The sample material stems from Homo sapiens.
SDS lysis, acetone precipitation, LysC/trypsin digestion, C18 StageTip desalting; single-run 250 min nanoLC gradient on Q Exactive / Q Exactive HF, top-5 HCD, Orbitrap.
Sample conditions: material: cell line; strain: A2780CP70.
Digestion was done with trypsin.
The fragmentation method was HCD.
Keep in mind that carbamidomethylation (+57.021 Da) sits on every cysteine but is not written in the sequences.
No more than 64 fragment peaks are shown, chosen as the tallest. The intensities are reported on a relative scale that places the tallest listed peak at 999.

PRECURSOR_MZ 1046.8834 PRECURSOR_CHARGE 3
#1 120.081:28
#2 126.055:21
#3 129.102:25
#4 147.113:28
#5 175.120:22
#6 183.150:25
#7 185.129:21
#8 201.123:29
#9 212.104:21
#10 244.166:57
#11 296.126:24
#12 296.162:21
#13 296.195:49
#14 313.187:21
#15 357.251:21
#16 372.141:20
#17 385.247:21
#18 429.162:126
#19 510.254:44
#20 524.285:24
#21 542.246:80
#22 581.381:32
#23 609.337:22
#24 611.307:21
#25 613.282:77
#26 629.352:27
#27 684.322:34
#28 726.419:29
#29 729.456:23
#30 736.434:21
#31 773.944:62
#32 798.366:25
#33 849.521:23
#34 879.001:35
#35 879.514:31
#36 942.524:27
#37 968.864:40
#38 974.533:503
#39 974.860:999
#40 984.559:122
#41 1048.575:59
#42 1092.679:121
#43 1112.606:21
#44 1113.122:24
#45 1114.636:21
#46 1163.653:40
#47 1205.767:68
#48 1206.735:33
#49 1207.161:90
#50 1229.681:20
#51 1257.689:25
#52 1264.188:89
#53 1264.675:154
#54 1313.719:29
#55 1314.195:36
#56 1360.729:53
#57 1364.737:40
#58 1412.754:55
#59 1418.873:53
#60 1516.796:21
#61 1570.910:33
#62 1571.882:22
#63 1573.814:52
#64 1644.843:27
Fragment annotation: 974.86 y26(3+) | 1264.68 y22(2+) | 984.56 y17(2+) | 1207.16 y21(2+) | 773.94 y13(2+) | 1048.58 y18(2+) | 1163.65 y20(2+) | 1364.74 y24(2+) | 1314.20 y23(2+) | 879.00 y15(2+) | 581.38 y5 | 1113.12 y19(2+) | 296.13 b3-18 | 175.12 y1 | 611.31 b6
Best hit: ESPPTVDSTQ(+0.98)QPNPLPLRLPEMEPLVPR, 40%; or ESPPTVDSTQQ(+0.98)PNPLPLRLPEMEPLVPR, 35%; or ESPPTVDSTQQPNPLPLRLPEMEPLVPR picked at isotope +1, 10%
Organism: Homo sapiens
Precursor neutral mass: 3137.628 Da